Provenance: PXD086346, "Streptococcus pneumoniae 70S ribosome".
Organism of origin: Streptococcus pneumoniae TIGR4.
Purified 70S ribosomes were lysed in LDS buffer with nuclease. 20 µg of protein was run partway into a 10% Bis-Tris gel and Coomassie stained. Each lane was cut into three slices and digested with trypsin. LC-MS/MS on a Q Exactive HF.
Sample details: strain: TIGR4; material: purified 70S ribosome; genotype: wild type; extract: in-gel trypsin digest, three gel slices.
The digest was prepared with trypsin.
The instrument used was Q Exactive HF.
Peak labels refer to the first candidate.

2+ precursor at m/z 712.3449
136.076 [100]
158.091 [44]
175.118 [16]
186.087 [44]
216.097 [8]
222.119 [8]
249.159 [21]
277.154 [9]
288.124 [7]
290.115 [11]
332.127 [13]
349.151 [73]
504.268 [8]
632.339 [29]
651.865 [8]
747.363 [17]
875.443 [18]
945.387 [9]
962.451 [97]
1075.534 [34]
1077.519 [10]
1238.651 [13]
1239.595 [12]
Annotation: [(175.118, "y1"), (632.339, "y5"), (747.363, "y6"), (962.451, "y8"), (1075.534, "y9"), (186.087, "b2"), (349.151, "b3"), (332.127, "b3-NH3"), (158.091, "a2"), (216.097, "int SQ"), (249.159, "int YL-CO"), (277.154, "int YL"), (136.076, "immonium Y")]
Top candidate: NAYLSQDQTVER
Confidence: 99%
Alternatives: none
Modified residues: none
Bonds covered: 6 of 11
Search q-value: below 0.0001
Organism: Streptococcus pneumoniae
Residues the ladder does not order: N1-A2, S5-Q6, Q8-E11